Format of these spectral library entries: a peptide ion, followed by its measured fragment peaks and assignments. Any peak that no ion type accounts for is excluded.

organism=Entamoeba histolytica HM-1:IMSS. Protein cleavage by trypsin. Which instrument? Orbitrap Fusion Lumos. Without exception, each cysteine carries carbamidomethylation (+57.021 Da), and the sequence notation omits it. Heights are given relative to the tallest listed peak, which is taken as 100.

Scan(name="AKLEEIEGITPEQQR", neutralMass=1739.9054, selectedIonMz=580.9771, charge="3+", mz_array=np.array([157.108,158.092,175.119,200.139,329.169,379.692,431.235,560.279,657.330,758.378,870.454,983.541]), intensity_array=np.array([5,22,100,4,24,5,7,8,51,13,14,5]), label=["y1-H2O+","y1-NH3+","y1+","b2+","y5++","y6++","y3+","y4+","y5+","y6+","b8+","b9+"])
Confidence: 99%

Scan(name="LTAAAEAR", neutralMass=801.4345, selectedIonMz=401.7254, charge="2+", mz_array=np.array([86.096,145.097,158.093,173.092,175.119,187.144,197.128,215.139,229.129,246.156,268.165,446.235,517.273,588.310,689.357]), intensity_array=np.array([100,6,5,7,26,38,20,15,5,23,10,14,32,79,42]), label=["imm L/I","int. TA-CO","y1-NH3+","int. TA","y1+","a2+","b2-H2O+","b2+","y2-NH3+","y2+","b3-H2O+","y4+","y5+","y6+","y7+"])
Confidence: 99%

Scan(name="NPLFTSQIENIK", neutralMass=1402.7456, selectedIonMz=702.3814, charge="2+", mz_array=np.array([147.113,183.149,184.108,195.077,211.144,212.103,228.134,249.124,307.176,308.160,325.187,374.239,503.284,616.364,645.357,744.425,831.457,932.505,1079.572,1192.654]), intensity_array=np.array([49,34,18,24,26,47,17,14,21,62,69,28,26,22,12,15,42,83,100,22]), label=["y1+","int. PL-CO","a2+","b2-NH3+","int. PL","b2+","int. NI","int. FT","b3-H2O+","b3-NH3+","b3+","y3+","y4+","y5+","y11++","y6+","y7+","y8+","y9+","y10+"])
Confidence: 99%